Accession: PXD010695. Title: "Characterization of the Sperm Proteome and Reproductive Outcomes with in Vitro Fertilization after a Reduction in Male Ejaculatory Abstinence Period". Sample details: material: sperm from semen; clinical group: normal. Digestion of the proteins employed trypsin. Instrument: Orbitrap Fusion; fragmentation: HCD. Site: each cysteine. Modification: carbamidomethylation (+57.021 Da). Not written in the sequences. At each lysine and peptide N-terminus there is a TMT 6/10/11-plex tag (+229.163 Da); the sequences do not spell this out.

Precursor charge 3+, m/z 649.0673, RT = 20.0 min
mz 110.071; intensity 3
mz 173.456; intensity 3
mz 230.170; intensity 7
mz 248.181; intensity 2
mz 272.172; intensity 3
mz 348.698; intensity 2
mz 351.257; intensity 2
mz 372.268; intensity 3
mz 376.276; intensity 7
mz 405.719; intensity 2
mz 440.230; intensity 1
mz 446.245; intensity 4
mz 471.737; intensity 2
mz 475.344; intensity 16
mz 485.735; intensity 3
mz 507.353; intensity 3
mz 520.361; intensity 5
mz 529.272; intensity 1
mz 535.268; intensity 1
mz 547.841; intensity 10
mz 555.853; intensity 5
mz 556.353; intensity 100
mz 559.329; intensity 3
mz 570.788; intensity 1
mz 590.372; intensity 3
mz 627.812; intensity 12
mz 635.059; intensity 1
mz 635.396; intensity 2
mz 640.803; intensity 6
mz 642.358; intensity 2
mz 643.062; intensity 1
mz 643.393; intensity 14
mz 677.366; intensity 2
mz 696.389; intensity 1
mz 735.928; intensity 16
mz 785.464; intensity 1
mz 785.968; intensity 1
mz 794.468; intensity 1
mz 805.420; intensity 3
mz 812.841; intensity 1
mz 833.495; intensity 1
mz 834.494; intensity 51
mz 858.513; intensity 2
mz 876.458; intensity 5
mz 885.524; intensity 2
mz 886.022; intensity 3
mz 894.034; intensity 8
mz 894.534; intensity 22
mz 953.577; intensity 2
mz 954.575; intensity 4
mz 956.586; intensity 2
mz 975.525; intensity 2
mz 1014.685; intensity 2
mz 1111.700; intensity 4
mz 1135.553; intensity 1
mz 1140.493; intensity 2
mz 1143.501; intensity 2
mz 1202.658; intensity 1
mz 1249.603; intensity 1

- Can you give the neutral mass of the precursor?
  The m/z less the proton mass (1.00728), all multiplied by 3, is 1944.180 Da.

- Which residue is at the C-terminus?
  The residue is lysine (K).

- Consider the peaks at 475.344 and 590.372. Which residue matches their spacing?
  The residue mass of aspartate (D) is 115.027, which matches the gap of 115.028.

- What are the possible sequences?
  KRPVGDPFDVK
ID confidence: high

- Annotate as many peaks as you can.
  376.276 → y1
475.344 → y2
590.372 → y3
834.494 → y5
1202.658 → y9
372.268 → b2++
1111.700 → b6
556.353 → b6++
735.928 → b9++
785.464 → b10++
547.841 → b6-NH3++
643.062 → prec-H2O+++
643.393 → prec-NH3+++
230.170 → whole tag
785.968 → b10++ M+1